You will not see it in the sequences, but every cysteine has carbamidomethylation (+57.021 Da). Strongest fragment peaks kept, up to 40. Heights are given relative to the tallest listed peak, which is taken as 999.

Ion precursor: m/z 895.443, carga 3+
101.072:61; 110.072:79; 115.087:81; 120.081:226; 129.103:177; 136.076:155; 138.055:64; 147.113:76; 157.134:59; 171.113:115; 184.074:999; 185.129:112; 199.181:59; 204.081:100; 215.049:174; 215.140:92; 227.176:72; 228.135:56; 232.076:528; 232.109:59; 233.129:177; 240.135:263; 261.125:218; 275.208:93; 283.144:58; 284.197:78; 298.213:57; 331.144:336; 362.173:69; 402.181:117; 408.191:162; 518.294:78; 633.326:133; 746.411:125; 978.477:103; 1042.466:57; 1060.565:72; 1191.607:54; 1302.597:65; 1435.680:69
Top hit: ACVALLTPYFLDEMSNILDQDKK
Reliability: 0.99
PTMs: only the fixed ones
Molecular formula: C119H190N28O38S2
Share of listed intensity explained: 50%
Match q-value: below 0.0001
Protein match: FACT complex subunit ctc-2 (ctc-2, Q8X0X6)
Protein positions: 189-211
What each peak is:
Q immonium 101.072
F immonium 120.081
y(1)-H2O 129.103
Y immonium 136.076
y(1) 147.113
a(2) 204.081
b(2) 232.076
y(2) 275.208
int VAL 284.197
int ALL 298.213
b(3) 331.144
int TPY 362.173
b(4) 402.181
int PYF 408.191
y(4) 518.294
y(5) 633.326
y(6) 746.411
y(16)++ 978.477
y(9) 1060.565
y(10) 1191.607
y(12) 1435.680

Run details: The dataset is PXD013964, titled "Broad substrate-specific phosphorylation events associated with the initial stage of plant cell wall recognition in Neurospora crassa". Organism: Neurospora crassa. Sample details: strain: FGSC 2489; genotype: wild type; medium: Vogel's salts, pre-grown on 2% sucrose; treatment: D-galacturonic acid + L-rhamnose; dose: 1 mM each; time: 2 minute. Enzyme used for proteolysis: trypsin. Instrument for these spectra: Q Exactive.